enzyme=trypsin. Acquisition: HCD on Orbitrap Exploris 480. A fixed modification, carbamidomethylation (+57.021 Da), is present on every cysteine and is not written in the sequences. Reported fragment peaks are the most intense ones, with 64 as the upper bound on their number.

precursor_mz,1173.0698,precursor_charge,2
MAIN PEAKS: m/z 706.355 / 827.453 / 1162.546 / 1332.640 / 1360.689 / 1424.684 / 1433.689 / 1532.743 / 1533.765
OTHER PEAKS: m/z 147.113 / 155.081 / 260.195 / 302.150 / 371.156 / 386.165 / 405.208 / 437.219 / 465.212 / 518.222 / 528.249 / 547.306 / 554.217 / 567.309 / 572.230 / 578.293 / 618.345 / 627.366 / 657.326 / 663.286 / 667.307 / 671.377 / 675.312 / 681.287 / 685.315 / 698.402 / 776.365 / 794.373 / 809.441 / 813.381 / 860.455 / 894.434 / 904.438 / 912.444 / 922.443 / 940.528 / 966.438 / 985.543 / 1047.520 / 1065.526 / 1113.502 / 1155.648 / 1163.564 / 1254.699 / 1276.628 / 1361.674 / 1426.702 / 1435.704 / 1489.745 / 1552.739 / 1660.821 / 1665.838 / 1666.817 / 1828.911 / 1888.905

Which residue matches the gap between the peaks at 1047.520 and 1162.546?
With a residue mass of 115.027, aspartate (D) matches the gap of 115.026.

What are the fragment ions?
m/z 147.11: y1
m/z 260.20: y2
m/z 671.38: y5
m/z 1047.52: y8
m/z 1162.55: y9
m/z 1332.64: y11
m/z 1433.69: y12
m/z 1532.74: y13
m/z 1660.82: y14
m/z 1888.91: y16
m/z 386.17: b5
m/z 572.23: b7
m/z 685.32: b8
m/z 813.38: b9
m/z 912.44: b10
m/z 554.22: b7-H2O
m/z 667.31: b8-H2O
m/z 894.43: b10-H2O

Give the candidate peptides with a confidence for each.
AGAGEADLQVTGIDFNDYTFLK
How sure: 99%
Alternative assignments: none close
Likely interfering peptide: DTPGFYLQPTLFTEATNQM[Oxidation]R, charge 2, m/z 1173.56; its peaks: b4 371.16, b5 518.22, b6 681.29, b7 794.37, y9 1113.50, y12 1424.68, y13 1552.74